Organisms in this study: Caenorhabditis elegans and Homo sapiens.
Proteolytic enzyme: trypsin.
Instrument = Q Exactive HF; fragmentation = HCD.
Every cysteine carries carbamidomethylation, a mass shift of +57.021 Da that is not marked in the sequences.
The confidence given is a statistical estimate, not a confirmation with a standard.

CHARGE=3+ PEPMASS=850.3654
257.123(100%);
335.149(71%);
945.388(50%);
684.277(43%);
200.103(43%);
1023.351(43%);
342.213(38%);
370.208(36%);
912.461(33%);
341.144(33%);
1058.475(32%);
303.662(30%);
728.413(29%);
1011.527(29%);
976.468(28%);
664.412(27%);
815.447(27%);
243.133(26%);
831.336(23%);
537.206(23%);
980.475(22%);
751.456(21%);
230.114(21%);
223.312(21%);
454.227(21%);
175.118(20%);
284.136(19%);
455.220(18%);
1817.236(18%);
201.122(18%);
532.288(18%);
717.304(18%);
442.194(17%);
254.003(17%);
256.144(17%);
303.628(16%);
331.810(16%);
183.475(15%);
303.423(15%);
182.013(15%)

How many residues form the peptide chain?
Peptide length = 21 residues.

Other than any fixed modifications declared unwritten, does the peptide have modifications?
Yes, the following: oxidation on M10.

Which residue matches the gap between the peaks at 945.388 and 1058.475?
The peaks are 113.087 apart, matching leucine or isoleucine (L/I) with residue mass 113.084.

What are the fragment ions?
{"y1": 175.118, "y2": 335.149, "y4": 537.206, "y5": 684.277, "y6": 831.336, "y7": 945.388, "y8": 1058.475, "b2": 200.103, "b3": 257.123, "b4": 370.208, "a4": 342.213}

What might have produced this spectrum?
AQGLPWSCTM[Oxidation]EDVLNFFSDCR (very high)